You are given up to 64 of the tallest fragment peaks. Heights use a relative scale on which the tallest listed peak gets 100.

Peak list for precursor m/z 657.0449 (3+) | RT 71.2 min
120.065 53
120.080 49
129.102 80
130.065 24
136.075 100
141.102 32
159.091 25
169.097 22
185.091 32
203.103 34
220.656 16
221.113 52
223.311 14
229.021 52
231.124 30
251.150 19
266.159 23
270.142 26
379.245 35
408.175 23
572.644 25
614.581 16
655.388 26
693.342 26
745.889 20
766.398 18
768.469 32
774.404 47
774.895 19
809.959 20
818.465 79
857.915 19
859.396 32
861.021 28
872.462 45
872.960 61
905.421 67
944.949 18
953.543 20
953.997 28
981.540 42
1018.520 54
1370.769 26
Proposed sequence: KHIYLLPSGRINVSGLTT - probable, 90%
Error: -1.4 ppm
Measured neutral mass: 1968.113 Da
Order taken from the database: K1-H2, Y4-L5, P7-G15
Identified fragments: y1+ at 120.065, imm(Y) at 136.075, y2-H2O+ at 203.103, y2+ at 221.113, b2+ at 266.159, b3+ at 379.245, b5+ at 655.388, b6+ at 768.469, b15-NH3++ at 809.959, b15++ at 818.465

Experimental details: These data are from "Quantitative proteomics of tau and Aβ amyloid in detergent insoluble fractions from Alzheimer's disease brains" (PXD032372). Taxonomy: Homo sapiens. Recorded for this sample: material: frontal cortex; clinical group: Alzheimer's disease. Digest: Lys-N. Acquisition details: instrument Orbitrap Eclipse, fragmentation HCD.